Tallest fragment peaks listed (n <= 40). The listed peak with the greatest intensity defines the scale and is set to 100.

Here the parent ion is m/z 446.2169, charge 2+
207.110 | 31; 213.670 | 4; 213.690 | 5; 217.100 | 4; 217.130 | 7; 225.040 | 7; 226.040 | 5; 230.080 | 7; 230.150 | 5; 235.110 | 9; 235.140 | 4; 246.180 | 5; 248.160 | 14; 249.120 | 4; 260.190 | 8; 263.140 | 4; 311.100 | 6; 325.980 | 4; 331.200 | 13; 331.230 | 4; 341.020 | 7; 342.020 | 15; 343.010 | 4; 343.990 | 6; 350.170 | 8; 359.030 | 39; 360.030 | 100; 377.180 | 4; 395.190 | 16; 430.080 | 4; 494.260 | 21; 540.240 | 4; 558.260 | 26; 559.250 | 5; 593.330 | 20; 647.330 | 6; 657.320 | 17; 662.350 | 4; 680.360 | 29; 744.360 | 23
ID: FSVYM[+15.9949]TK
Confidence: 0.99
Molecular formula: C41H62N8O12S
Theoretical neutral mass: 890.4208 Da
Error: -1.7 ppm
Share of listed intensity explained: 48%
Cleavages seen: 5 of 6
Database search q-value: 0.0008
Peptide ends: one end was not made by the enzyme
Order not fixed by the main ion series: T6-K7
Ions assigned: 248.160 (y2), 395.190 (y3), 558.260 (y4), 657.320 (y5), 744.360 (y6), 235.110 (b2), 230.150 (y2-H2O), 331.200 (y3-CH4SO), 377.180 (y3-H2O), 494.260 (y4-CH4SO), 540.240 (y4-H2O), 593.330 (y5-CH4SO), 680.360 (y6-CH4SO), 217.100 (b2-H2O), 207.110 (a2), 350.170 (SVY internal)

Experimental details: Source organism: Rattus norvegicus. Protease for the digest: trypsin. The instrument used was Q Exactive HF-X.